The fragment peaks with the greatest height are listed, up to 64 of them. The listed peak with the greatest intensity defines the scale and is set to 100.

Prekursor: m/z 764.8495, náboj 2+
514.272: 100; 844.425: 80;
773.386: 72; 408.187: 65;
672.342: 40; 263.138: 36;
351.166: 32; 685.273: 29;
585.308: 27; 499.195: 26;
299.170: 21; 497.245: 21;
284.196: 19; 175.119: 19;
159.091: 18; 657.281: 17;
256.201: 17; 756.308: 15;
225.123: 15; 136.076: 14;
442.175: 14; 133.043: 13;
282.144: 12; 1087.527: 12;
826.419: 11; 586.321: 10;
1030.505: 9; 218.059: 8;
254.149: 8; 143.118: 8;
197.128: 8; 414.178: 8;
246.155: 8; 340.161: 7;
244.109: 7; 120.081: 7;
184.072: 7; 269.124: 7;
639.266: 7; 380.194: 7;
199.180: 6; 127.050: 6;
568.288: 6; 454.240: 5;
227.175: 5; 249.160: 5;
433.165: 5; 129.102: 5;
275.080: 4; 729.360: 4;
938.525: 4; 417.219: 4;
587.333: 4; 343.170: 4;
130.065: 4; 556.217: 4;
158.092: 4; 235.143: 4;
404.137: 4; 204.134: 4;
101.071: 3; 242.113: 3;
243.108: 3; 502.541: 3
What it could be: {"[Gln->pyro-Glu]-QLGC[Carbamidomethyl]GWATSAPGNAR": 0.99}
Modified residues: cyclisation to pyroglutamate on the N-terminus and carbamidomethylation on C4
Mass error: -2.9 ppm
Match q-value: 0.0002
Source protein: Scavenger receptor cysteine-rich domain-containing protein DMBT1 (DMBT1, Q9UGM3)
Protein's organism: Homo sapiens
Order not shown by the fragments: Q1-L2, G12-N13
Fragment annotation:
  514.272 y5
  844.425 y9
  773.386 y8
  672.342 y7
  685.273 b6
  585.308 y6
  499.195 b5
  497.245 y5-NH3
  175.119 y1
  159.091 imm. W
  657.281 a6
  756.308 b7
  225.123 b2
  442.175 b4
  133.043 imm. C(cam)
  282.144 b3
  1087.527 y11
  826.419 y9-H2O
  1030.505 y10
  218.059 internal GC[Carbamidomethyl]
  254.149 a3
  197.128 a2
  414.178 a4
  246.155 y2
  340.161 internal APGN
  244.109 internal GW
  269.124 internal PGN
  568.288 y6-NH3
  275.080 internal GC[Carbamidomethyl]G
  417.219 y4
  343.170 y3-NH3
  158.092 y1-NH3
  404.137 internal C[Carbamidomethyl]GW
  101.071 imm. Q
  243.108 internal GNA

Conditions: Species in the dataset: Mycobacterium tuberculosis and Homo sapiens. Sample details: extract: FASP tryptic digest. The peptides come from proteins digested with trypsin. Precursors were fragmented using HCD; instrument: Q Exactive.